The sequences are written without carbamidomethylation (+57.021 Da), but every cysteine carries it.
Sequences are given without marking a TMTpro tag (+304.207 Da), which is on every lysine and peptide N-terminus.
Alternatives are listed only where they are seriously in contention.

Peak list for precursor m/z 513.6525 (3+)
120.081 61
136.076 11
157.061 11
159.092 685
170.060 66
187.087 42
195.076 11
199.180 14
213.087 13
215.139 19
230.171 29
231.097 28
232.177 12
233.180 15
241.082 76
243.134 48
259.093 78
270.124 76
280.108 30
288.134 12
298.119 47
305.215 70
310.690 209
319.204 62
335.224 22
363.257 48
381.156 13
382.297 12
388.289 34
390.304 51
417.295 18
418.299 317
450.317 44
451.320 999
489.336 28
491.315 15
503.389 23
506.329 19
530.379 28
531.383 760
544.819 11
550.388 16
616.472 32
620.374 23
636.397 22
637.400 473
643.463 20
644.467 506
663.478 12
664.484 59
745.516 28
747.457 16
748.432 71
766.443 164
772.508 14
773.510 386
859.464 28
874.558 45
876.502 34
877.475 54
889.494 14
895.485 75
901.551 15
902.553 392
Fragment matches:
imm. W 159.092
internal IE-CO 215.139
internal EE-CO 231.097
internal EE-H2O 241.082
internal IE 243.134
internal EE 259.093
tag ion 305.215
y2-NH3^2 310.690
y2^2 319.204
a1 390.304
b1 418.299
y1 451.320
a2 503.389
b2 531.383
a3 616.472
y2-NH3 620.374
y2 637.400
b3 644.467
a4 745.516
y3-H2O 748.432
y3 766.443
b4 773.510
a5 874.558
y4-H2O 877.475
y4 895.485
b5 902.553
Proposed sequence: ILIEEWK [high]
Share of listed intensity explained: 85%
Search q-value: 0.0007
Protein: Glucosidase 2 subunit beta (Prkcsh, O08795)
Protein positions: 143-149
Species: Mus musculus
Precursor neutral mass: 1537.936 Da
Stretches of unproven order: none

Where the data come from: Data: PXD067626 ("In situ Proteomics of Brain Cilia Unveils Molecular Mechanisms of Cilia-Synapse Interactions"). Species: Mus musculus. Conditions of this sample: extract: streptavidin-enriched biotinylated proteins; fraction: fraction 7. For digestion, trypsin was used. The fragments were produced by HCD.